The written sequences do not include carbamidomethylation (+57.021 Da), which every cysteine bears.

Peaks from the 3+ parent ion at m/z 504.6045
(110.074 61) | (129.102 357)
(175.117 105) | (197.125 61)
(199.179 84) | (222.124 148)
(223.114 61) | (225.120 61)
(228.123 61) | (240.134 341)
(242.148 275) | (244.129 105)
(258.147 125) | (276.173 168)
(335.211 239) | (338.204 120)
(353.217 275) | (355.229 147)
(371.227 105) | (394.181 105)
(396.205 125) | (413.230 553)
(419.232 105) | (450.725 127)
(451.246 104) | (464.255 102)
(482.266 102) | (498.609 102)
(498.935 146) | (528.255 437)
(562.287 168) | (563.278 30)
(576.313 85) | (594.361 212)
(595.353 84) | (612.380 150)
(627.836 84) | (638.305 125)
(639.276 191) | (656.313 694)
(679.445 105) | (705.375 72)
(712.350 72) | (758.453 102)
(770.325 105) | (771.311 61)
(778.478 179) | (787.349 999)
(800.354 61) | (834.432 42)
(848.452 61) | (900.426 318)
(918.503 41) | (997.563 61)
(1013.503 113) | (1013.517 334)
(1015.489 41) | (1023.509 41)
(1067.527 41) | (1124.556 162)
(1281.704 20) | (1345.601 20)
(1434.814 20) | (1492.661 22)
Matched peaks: 175.117 [y1], 413.230 [y3], 528.255 [y4], 656.313 [y5], 787.349 [y6], 394.181 [y6 2+], 900.426 [y7], 450.725 [y7 2+], 1013.517 [y8], 627.836 [y10 2+], 258.147 [b2], 371.227 [b3], 612.380 [b5], 396.205 [y3-NH3], 638.305 [y5-H2O], 639.276 [y5-NH3], 770.325 [y6-NH3], 1124.556 [y9-NH3], 562.287 [y9-H2O 2+], 240.134 [b2-H2O], 353.217 [b3-H2O], 482.266 [b4-NH3], 594.361 [b5-H2O], 595.353 [b5-NH3], 498.609 [precursor-H2O 3+], 498.935 [precursor-NH3 3+], 110.074 [imm H]
Ranked matches:
1. EKLQLLMQDHTR, secure
Modifications: none | Elemental formula: C64H110N20O20S | Calculated mass: 1510.7926 Da | Precursor mass error: -0.6 ppm | Explained intensity: 64% | Bonds covered: 9 of 11 | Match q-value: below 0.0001 | Measured neutral mass: 1510.792 Da

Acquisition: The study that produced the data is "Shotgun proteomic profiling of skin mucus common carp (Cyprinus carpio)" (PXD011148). Species: Cyprinus carpio. Protein cleavage by trypsin. Measured on TripleTOF 5600.